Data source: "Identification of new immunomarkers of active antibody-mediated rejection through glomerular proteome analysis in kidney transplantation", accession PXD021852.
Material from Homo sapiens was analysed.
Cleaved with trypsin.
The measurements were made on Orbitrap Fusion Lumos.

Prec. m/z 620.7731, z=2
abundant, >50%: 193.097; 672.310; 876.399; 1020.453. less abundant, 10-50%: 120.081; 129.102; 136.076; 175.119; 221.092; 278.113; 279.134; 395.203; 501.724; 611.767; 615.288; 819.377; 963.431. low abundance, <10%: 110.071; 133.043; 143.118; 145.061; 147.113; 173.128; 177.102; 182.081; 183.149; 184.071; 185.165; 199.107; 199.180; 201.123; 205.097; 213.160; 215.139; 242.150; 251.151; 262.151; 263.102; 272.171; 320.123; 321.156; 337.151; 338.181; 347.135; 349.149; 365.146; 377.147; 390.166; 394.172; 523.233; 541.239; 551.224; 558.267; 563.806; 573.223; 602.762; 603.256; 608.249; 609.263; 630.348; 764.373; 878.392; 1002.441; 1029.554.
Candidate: GYGSGFGGYGYR, probability 0.99
PTMs: none | Formula: C57H73N15O17 | Mass error: +0.6 ppm | Intensity explained: 76% | Cleavages seen: 10 of 11 | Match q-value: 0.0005 | From protein: Keratin-associated protein 19-5 (KRTAP19-5, Q3LI72) | Measured neutral mass: 1239.532 Da | Order not fixed by the main ion series: G1-Y2
Fragment annotation:
| m/z | ion |
|---|---|
| 120.081 | F immonium |
| 136.076 | Y immonium |
| 145.061 | int. GS |
| 175.119 | y1 |
| 177.102 | int. GF-CO |
| 193.097 | a2 |
| 205.097 | int. GF |
| 221.092 | b2 |
| 278.113 | b3 |
| 321.156 | y2-NH3 |
| 337.151 | a4 |
| 338.181 | y2 |
| 347.135 | b4-H2O |
| 349.149 | int. GSGF |
| 365.146 | b4 |
| 395.203 | y3 |
| 501.724 | y10-H2O++ |
| 541.239 | y4-NH3 |
| 551.224 | b6-H2O |
| 558.267 | y4 |
| 608.249 | b7-H2O |
| 611.767 | parent-H2O++ |
| 615.288 | y5 |
| 672.310 | y6 |
| 819.377 | y7 |
| 876.399 | y8 |
| 963.431 | y9 |
| 1002.441 | y10-H2O |
| 1020.453 | y10 |